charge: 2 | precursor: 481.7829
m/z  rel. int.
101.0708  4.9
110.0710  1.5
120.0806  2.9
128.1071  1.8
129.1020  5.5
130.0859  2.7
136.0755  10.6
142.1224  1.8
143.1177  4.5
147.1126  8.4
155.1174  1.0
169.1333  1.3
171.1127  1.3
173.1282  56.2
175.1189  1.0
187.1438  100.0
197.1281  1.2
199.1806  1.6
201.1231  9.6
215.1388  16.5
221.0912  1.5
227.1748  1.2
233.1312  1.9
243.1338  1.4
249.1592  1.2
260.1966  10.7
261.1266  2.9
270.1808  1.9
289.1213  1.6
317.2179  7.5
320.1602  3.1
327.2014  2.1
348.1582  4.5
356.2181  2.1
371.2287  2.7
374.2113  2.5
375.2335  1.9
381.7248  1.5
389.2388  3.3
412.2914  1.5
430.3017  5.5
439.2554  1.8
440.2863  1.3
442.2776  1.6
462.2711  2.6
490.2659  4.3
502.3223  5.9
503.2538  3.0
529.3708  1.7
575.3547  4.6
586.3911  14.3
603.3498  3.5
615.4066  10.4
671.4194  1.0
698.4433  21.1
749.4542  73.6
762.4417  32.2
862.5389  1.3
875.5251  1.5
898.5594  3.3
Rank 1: SIM[+15.9949]LLELK (0.75); SIM[+15.9949]LIELK (0.25)
Mass alone cannot separate the I and L versions.
Peak assignments for the leading candidate: 129.1020 [y1-H2O], 130.0859 [y1-NH3], 147.1126 [y1], 173.1282 [a2], 201.1231 [b2], 260.1966 [y2], 320.1602 [a3], 348.1582 [b3], 356.2181 [int(LLE)], 371.2287 [y3-H2O], 374.2113 [int(IM[+15.9949]L)], 381.7248 [y6++], 389.2388 [y3], 502.3223 [y4], 503.2538 [int(M[+15.9949]LLE)], 615.4066 [y5], 698.4433 [y6-CH4SO], 762.4417 [y6], 875.5251 [y7]

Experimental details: Sample species: Nicotiana benthamiana. Sample conditions: material: leaf nuclear fractions and isolated Cajal bodies; extract: fluorescence-activated sorted nuclei and particles, crosslink reversed; method: label-free, Orbitrap Exploris 480, top20 HCD; pooled peak list. Digestion protease: trypsin. The peak lists were processed by MaxQuant, which moves fragments of known charge to their 1+ m/z.